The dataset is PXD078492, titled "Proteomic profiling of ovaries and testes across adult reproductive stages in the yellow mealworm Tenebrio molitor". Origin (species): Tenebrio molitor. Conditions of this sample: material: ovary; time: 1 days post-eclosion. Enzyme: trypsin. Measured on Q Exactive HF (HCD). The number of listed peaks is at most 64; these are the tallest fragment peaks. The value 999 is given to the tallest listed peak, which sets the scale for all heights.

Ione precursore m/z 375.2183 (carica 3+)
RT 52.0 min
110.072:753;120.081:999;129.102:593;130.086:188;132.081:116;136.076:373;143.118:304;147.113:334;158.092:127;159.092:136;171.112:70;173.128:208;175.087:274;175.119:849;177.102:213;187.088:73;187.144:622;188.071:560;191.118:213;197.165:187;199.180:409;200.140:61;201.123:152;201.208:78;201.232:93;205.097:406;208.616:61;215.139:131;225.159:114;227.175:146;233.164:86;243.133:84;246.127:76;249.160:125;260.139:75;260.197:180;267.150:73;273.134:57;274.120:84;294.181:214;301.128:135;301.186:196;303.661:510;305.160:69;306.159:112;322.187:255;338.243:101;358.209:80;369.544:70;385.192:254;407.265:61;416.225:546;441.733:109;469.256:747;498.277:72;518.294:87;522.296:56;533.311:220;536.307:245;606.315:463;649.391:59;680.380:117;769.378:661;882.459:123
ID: KIIYHFFR
Probability correct: 99%
Other possibilities: none
PTMs: none | Chemical formula: C57H82N14O10 | Calculated monoisotopic mass: 1122.6338 Da | Share of listed intensity explained: 49% | Backbone bonds with an ion: 7 of 7 | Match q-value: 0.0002 | Order not shown by the fragments: none
Fragment matches:
110.072:753 immonium H;120.081:999 immonium F;129.102:593 ?;130.086:188 ?;132.081:116 ?;136.076:373 immonium Y;143.118:304 ?;147.113:334 ?;158.092:127 y1-NH3;159.092:136 ?;171.112:70 ?;173.128:208 ?;175.087:274 ?;175.119:849 y1;177.102:213 ?;187.088:73 ?;187.144:622 ?;188.071:560 ?;191.118:213 ?;197.165:187 ?;199.180:409 internal II-CO;200.140:61 ?;201.123:152 ?;201.208:78 ?;201.232:93 ?;205.097:406 ?;208.616:61 ?;215.139:131 ?;225.159:114 b2-NH3;227.175:146 internal II;233.164:86 ?;243.133:84 ?;246.127:76 ?;249.160:125 ?;260.139:75 ?;260.197:180 ?;267.150:73 ?;273.134:57 internal YH-CO;274.120:84 ?;294.181:214 ?;301.128:135 internal YH;301.186:196 ?;303.661:510 y4²⁺;305.160:69 y2-NH3;306.159:112 ?;322.187:255 y2;338.243:101 b3-NH3;358.209:80 ?;369.544:70 precursor-NH3³⁺;385.192:254 y5²⁺;407.265:61 ?;416.225:546 ?;441.733:109 y6²⁺;469.256:747 y3;498.277:72 y7²⁺;518.294:87 ?;522.296:56 ?;533.311:220 ?;536.307:245 ?;606.315:463 y4;649.391:59 ?;680.380:117 ?;769.378:661 y5;882.459:123 y6